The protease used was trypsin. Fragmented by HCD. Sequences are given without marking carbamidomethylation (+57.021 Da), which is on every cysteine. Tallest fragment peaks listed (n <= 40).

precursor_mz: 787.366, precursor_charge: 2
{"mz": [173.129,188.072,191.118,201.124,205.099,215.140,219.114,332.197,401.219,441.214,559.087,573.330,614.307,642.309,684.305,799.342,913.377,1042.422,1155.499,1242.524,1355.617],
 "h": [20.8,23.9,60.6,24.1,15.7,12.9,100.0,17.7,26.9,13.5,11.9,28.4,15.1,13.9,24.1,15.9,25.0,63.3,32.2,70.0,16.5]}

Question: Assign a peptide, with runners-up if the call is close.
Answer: FALSIENDNEYMK
Estimated probability: 0.99

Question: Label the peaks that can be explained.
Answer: y(3) 441.21, y(5) 684.31, y(6) 799.34, y(7) 913.38, y(8) 1042.42, y(9) 1155.50, y(10) 1242.52, y(11) 1355.62, b(2) 219.11, b(3) 332.20, b(4)-H2O 401.22, a(2) 191.12, int(LS-CO) 173.13, int(LS) 201.12

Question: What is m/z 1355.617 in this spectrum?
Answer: m/z 1355.617, ion y(11), the last 11 residues (LSIENDNEYMK), charge 1+.

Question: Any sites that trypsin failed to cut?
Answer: None.

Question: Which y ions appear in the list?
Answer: y3, y5, y6, y7, y8, y9, y10 and y11.